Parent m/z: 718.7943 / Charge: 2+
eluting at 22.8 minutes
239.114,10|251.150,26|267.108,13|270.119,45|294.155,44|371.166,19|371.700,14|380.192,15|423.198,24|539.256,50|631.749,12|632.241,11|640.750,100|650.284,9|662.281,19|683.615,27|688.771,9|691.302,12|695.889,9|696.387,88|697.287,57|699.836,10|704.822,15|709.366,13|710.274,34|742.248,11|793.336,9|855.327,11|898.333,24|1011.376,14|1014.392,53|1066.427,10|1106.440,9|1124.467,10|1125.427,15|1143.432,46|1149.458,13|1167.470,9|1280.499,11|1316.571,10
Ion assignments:
270.119	y2
371.166	y3
539.256	y5
1014.392	y9
1143.432	y10
1280.499	y11
640.750	y11++
294.155	b2
423.198	b3
898.333	b7
1066.427	b9
1167.470	b10
650.284	y6-H2O
1125.427	y10-H2O
631.749	y11-H2O++
632.241	y11-NH3++
1149.458	b10-H2O
239.114	internal TH
267.108	internal HE
Interpretation: (carb)-IHEGC(cam)EEPATHN
Assignment confidence: 99%
Modifications: carbamylation on the N-terminus and carbamidomethylation on C5
Share of listed intensity explained: 55%
Cleavages seen: 6 of 11
Measured neutral mass: 1435.574 Da
Order not fixed by the main ion series: G4-E7, P8-A9, H11-N12

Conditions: The sample was obtained from Homo sapiens. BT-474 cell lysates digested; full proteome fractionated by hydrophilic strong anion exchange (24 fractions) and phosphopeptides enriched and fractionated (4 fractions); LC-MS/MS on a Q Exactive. Sample details: strain: BT-474; material: cultured breast cancer cells; extract: full proteome, hydrophilic strong anion exchange fractionation; fraction: 19. Fragment ions were generated by HCD.